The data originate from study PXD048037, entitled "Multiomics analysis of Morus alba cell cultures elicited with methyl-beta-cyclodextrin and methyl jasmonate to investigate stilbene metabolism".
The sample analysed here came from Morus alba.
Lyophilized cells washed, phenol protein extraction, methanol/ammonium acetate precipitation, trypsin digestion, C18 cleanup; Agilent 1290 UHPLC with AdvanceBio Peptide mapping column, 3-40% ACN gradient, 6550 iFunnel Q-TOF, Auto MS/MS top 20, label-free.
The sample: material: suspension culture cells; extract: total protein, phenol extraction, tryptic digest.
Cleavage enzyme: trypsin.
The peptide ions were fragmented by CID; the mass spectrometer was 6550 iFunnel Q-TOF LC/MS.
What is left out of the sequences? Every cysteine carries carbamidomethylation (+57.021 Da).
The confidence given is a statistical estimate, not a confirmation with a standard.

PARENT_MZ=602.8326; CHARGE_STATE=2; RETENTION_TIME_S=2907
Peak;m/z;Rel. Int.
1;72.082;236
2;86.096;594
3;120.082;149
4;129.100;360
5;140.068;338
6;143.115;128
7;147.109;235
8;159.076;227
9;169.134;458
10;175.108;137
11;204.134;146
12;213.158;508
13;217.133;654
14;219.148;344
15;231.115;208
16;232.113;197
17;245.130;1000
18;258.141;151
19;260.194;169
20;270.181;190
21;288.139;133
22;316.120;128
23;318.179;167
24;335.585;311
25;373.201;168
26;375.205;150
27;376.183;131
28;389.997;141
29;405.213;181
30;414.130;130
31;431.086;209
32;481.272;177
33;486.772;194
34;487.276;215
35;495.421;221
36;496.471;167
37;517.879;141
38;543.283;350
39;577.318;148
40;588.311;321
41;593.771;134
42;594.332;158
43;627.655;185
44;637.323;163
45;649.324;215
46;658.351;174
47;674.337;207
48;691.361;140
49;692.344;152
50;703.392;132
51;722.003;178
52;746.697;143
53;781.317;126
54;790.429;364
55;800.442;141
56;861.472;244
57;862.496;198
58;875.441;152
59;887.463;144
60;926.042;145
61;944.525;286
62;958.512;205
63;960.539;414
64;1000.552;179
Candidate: IMVAVNESTIK, 99%
Modified residues: none
Theoretical neutral mass: 1203.6533 Da
Bonds covered: 6 of 10
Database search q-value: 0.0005
Observed mass: 1203.651 Da
Order not shown by the fragments: I1-M2, E7-T9, I10-K11
Labelled peaks:
ion	m/z
imm. V	72.082
imm. L/I	86.096
y1-H2O	129.100
a2	217.133
b2	245.130
y2	260.194
int VAV	270.181
y5	577.318
precursor-NH3++	594.332
y6-NH3	674.337
y6	691.361
y7	790.429
y8	861.472
y9	960.539